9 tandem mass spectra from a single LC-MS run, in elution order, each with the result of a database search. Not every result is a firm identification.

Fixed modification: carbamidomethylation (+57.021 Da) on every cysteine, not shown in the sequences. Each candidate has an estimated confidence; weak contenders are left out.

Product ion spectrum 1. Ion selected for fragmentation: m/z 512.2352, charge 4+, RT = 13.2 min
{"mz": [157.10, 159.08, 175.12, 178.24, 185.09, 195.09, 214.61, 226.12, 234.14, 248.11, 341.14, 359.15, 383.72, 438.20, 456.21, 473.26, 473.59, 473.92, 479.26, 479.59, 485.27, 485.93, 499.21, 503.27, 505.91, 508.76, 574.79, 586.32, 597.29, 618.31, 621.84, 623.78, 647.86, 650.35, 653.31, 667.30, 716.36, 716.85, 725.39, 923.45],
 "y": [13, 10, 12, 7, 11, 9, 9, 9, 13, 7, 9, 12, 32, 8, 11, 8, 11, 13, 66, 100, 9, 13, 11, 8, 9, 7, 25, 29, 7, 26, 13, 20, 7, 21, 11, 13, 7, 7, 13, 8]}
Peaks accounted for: 234.14 -> y2; 725.39 -> y6; 341.14 -> y8+++; 623.78 -> y10++; 667.30 -> y11++; 159.08 -> b2; 923.45 -> y8-H3PO4; 574.79 -> y10-H3PO4++; 618.31 -> y11-H3PO4++; 716.36 -> y13-H3PO4++; 499.21 -> b6-H2O; 359.15 -> internal PSSS; 456.21 -> internal PSSSP
Best match: GTPSSSPVSPQES[+79.9663]PKHESK, 0.90
Error: +0.7 ppm
Bonds covered: 6 of 18
Protein: Sorbin and SH3 domain-containing protein 1 (Sorbs1, Q62417)
Precursor neutral mass: 2044.912 Da

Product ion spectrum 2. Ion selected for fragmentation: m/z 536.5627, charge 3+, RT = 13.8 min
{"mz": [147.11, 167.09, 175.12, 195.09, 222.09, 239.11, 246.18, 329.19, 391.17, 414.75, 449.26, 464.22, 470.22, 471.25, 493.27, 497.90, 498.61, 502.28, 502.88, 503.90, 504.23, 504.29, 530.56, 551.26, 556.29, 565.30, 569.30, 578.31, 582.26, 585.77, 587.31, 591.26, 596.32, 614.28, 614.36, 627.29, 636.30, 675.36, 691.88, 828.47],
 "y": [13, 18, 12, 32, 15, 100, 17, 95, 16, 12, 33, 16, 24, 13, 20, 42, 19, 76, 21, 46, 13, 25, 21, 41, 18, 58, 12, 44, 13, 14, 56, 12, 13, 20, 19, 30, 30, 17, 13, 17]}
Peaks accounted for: 175.12 -> y1; 329.19 -> y3; 551.26 -> y10++; 502.88 -> y13+++; 239.11 -> b2; 502.28 -> y10-H3PO4++; 585.77 -> y11-H3PO4++; 636.30 -> y12-H3PO4++; 504.23 -> b9-H2O++; 591.26 -> b11-H3PO4++; 503.90 -> p-H3PO4+++; 530.56 -> p-H2O+++
Best match: THTS[+79.9663]PPRAPSS[+79.9663]PGR, 0.70 or THTS[+79.9663]PPRAPS[+79.9663]SPGR, 0.20
These differ only in where the modification sits.
Protein: Hepatic and glial cell adhesion molecule (Hepacam, Q640R3)
Precursor neutral mass: 1606.666 Da

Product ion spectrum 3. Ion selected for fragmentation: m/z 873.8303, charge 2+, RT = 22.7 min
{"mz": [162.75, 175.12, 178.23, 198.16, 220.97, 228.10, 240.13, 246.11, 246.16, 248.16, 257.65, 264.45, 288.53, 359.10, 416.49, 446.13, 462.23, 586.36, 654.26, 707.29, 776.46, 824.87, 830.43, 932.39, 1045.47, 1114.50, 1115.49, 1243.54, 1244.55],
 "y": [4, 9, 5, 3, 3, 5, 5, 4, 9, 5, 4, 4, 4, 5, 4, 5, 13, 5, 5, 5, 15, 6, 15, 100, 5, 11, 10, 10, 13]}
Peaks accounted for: 175.12 -> y1; 246.16 -> y2; 462.23 -> y4; 932.39 -> y8; 1045.47 -> y9; 246.11 -> b3; 1114.50 -> y10-H3PO4; 1243.54 -> y11-H3PO4; 228.10 -> b3-H2O
Best match: ASSCES[+79.9663]IPEEDSEAR, 0.95
Error: +0.5 ppm
Bonds covered: 6 of 14
Protein: A-kinase anchor protein SPHKAP (Sphkap, Q6NSW3)
Precursor neutral mass: 1745.646 Da

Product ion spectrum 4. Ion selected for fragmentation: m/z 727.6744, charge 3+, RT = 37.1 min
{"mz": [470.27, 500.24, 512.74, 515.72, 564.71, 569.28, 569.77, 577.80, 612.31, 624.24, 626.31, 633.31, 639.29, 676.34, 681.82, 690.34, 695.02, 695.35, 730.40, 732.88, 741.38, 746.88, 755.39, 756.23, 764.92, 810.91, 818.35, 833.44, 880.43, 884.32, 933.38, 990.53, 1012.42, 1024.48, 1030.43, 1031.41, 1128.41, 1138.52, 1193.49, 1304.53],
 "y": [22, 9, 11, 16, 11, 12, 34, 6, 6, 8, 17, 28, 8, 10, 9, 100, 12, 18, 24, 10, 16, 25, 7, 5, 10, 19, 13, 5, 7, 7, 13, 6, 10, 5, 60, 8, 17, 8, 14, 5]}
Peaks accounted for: 470.27 -> y4; 730.40 -> y14++; 764.92 -> y15-H3PO4++; 833.44 -> y16-H3PO4++; 624.24 -> b7-H3PO4; 818.35 -> b9-H3PO4; 695.02 -> p-H3PO4+++; 695.35 -> p-H3PO4+++ isotope
Best match: SGGDTHS[+79.9663]PPRGLGPSIDTPPR, 0.90
Error: +0.1 ppm
Bonds covered: 2 of 20
Protein: SLIT-ROBO Rho GTPase-activating protein 3 (Srgap3, Q812A2)
Precursor neutral mass: 2180.001 Da

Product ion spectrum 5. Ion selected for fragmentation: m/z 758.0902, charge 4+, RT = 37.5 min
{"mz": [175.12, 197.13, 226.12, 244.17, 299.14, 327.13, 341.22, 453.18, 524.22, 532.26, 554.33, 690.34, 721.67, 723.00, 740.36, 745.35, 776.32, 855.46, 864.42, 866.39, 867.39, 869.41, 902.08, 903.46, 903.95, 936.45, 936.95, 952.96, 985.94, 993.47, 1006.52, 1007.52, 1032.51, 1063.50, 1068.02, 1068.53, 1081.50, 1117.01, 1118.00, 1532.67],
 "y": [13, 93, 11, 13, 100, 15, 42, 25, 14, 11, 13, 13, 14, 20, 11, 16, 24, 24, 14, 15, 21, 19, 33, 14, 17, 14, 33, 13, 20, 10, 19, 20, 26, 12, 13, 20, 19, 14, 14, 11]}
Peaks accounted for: 855.46 -> y7; 1081.50 -> y21++; 1117.01 -> y22++; 327.13 -> b2; 745.35 -> y13-NH3++; 903.46 -> y17-H3PO4++; 1032.51 -> y21-H3PO4++; 1068.02 -> y22-H3PO4++; 299.14 -> a2
Best match: YYGGGGGGGAAGGGSPGDKAEGRAS[+79.9663]PLYATYK, 0.55 or something else, 0.45
Precursor neutral mass: 3028.332 Da

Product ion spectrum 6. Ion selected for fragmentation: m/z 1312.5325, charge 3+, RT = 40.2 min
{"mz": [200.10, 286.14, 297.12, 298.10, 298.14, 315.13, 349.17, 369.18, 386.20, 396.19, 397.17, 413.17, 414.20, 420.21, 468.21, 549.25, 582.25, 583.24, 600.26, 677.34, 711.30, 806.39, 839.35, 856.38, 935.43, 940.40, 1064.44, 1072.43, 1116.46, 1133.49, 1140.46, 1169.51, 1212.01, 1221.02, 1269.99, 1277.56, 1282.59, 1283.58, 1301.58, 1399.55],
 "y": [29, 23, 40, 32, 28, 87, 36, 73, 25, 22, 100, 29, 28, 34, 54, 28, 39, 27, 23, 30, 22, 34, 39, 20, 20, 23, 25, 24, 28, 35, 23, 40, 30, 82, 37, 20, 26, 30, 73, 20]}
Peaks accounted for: 349.17 -> y3; 420.21 -> y4; 549.25 -> y5; 677.34 -> y6; 806.39 -> y7; 935.43 -> y8; 1399.55 -> y12; 200.10 -> b2; 315.13 -> b3; 414.20 -> b4; 600.26 -> b6; 856.38 -> b8; 1133.49 -> y10-H3PO4; 1301.58 -> y12-H3PO4; 297.12 -> b3-H2O; 298.10 -> b3-NH3; 396.19 -> b4-H2O; 397.17 -> b4-NH3; 582.25 -> b6-H2O; 583.24 -> b6-NH3; 711.30 -> b7-NH3; 839.35 -> b8-NH3; 940.40 -> b9-NH3; 1169.51 -> b11-H2O; 1282.59 -> b12-H2O; 1283.58 -> b12-NH3; 386.20 -> a4; 286.14 -> internal ADV; 298.14 -> internal PAE
Best match: QADVADQQTTELPAENGETENQS[+79.9663]PAS[+79.9663]EEEKEAKSD, 0.80 or QADVADQQTTELPAENGET[+79.9663]ENQSPAS[+79.9663]EEEKEAKSD, 0.10
These differ only in where the modification sits.
Protein: Non-histone chromosomal protein HMG-14 (Hmgn1, P18608)
Precursor neutral mass: 3934.576 Da

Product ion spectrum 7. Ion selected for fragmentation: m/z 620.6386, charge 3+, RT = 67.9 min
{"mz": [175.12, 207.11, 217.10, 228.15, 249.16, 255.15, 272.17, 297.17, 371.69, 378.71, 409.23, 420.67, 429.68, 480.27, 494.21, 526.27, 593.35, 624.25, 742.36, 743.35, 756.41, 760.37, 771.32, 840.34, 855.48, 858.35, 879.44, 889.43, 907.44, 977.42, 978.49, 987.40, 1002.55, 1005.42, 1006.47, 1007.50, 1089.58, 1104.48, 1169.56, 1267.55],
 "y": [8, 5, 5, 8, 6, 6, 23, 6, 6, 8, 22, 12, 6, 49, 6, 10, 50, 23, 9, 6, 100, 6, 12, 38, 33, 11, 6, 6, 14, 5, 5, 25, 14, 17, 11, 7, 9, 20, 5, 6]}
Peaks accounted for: 175.12 -> y1; 272.17 -> y2; 409.23 -> y3; 480.27 -> y4; 593.35 -> y5; 756.41 -> y6; 378.71 -> y6++; 855.48 -> y7; 1002.55 -> y8; 1089.58 -> y9; 228.15 -> b2; 624.25 -> b5; 771.32 -> b6; 858.35 -> b7; 429.68 -> b7++; 1005.42 -> b8; 1104.48 -> b9; 1267.55 -> b10; 255.15 -> y2-NH3; 526.27 -> b5-H3PO4; 760.37 -> b7-H3PO4; 840.34 -> b7-H2O; 420.67 -> b7-H2O++; 907.44 -> b8-H3PO4; 987.40 -> b8-H2O; 494.21 -> b8-H2O++; 1169.56 -> b10-H3PO4; 977.42 -> a8
Best match: RAS[+79.9663]TQFSFVYLAHPR, 0.75 or RAST[+79.9663]QFSFVYLAHPR, 0.25
These differ only in where the modification sits.
Protein: DmX-like protein 2 (Dmxl2, Q8BPN8)
Precursor neutral mass: 1858.894 Da

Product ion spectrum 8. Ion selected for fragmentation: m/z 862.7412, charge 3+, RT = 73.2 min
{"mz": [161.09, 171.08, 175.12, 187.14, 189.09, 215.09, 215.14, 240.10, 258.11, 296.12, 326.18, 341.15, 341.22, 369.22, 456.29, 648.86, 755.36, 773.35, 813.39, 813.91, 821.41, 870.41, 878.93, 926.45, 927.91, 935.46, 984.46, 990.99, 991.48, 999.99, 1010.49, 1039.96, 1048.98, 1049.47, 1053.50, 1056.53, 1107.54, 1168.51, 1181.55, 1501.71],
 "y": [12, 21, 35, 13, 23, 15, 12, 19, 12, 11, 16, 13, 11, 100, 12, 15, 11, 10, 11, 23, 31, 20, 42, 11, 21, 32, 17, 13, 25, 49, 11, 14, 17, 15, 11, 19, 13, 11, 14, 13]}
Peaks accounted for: 175.12 -> y1; 369.22 -> y3; 1168.51 -> y10; 755.36 -> y13++; 870.41 -> y15++; 927.91 -> y16++; 984.46 -> y17++; 1048.98 -> y18++; 189.09 -> b2; 648.86 -> y12-H3PO4++; 821.41 -> y15-H3PO4++; 878.93 -> y16-H3PO4++; 935.46 -> y17-H3PO4++; 999.99 -> y18-H3PO4++; 1039.96 -> y18-H2O++; 1056.53 -> y19-H3PO4++; 171.08 -> b2-H2O; 258.11 -> b3-H2O; 161.09 -> a2; 187.14 -> internal TL-CO; 215.14 -> internal TL
Best match: TSSTLEIDTEDLISTSSRNS[+79.9663]PPR, 0.50 or TSSTLEIDTEDLISTSS[+79.9663]RNSPPR, 0.10 or TSSTLEIDTEDLISTS[+79.9663]SRNSPPR, 0.10 or TSSTLEIDTEDLIS[+79.9663]TSSRNSPPR, 0.10 or something else, 0.20
These differ only in where the modification sits.
Protein: E3 ubiquitin-protein ligase HECW2 (Hecw2, Q6I6G8)
Precursor neutral mass: 2585.202 Da

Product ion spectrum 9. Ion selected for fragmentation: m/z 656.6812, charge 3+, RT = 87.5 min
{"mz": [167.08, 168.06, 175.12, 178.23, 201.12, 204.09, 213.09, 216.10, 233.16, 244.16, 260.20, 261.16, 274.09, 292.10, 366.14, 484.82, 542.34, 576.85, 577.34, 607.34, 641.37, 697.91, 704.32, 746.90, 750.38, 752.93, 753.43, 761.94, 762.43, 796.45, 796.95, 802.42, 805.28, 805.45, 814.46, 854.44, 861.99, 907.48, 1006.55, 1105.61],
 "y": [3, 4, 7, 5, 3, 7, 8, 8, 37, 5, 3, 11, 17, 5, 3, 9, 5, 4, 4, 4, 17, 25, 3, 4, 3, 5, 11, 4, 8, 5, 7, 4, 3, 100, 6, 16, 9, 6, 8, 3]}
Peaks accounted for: 175.12 -> y1; 484.82 -> y8++; 542.34 -> y9++; 746.90 -> y12++; 854.44 -> y14++; 261.16 -> b2; 576.85 -> y10-H3PO4++; 641.37 -> y11-H3PO4++; 697.91 -> y12-H3PO4++; 761.94 -> y13-H3PO4++; 802.42 -> y13-NH3++; 805.45 -> y14-H3PO4++; 861.99 -> y15-H3PO4++; 233.16 -> a2; 201.12 -> internal LS; 216.10 -> internal SQ
Best match: FLSQIES[+79.9663]DRLALLQVR, 0.99
Error: -1.2 ppm
Bonds covered: 5 of 15
Precursor neutral mass: 1967.022 Da

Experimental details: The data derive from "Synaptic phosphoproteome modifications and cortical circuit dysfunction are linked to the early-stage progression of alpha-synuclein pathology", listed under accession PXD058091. Species: Mus musculus. Enzymatic digestion was performed using trypsin. Setup: Orbitrap Fusion Lumos, HCD.